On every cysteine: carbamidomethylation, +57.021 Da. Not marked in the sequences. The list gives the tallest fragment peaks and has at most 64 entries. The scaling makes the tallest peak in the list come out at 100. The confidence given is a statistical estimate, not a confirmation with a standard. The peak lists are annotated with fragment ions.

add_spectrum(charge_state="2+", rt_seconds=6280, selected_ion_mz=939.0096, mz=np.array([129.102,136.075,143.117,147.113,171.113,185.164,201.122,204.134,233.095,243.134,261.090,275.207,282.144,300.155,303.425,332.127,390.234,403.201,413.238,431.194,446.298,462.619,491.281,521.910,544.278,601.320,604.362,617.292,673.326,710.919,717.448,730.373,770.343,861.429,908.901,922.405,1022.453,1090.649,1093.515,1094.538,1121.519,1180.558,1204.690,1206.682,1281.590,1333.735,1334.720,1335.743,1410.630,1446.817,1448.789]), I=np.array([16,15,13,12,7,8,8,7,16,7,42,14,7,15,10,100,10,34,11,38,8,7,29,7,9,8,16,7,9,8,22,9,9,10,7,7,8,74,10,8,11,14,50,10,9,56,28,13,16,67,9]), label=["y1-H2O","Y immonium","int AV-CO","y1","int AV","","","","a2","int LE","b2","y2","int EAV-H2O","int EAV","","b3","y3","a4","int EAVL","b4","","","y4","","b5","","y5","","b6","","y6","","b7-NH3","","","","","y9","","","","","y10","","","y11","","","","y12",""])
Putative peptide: MEAVLENPYILITDKK
Posterior probability: 0.99
Competing matches: n/a
Backbone bonds with an ion: 12 of 15
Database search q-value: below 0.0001
Protein: Chaperonin GroEL (groEL, A0ABM5LTA9)
Location: 209-224
Neutral mass: 1876.005 Da
Order not fixed by the main ion series: M1-E2, P8-I10

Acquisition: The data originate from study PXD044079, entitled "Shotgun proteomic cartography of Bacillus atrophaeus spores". Sampled organism(s): Bacillus atrophaeus ATCC 9372. The digesting enzyme was trypsin. MS instrument: Q Exactive HF.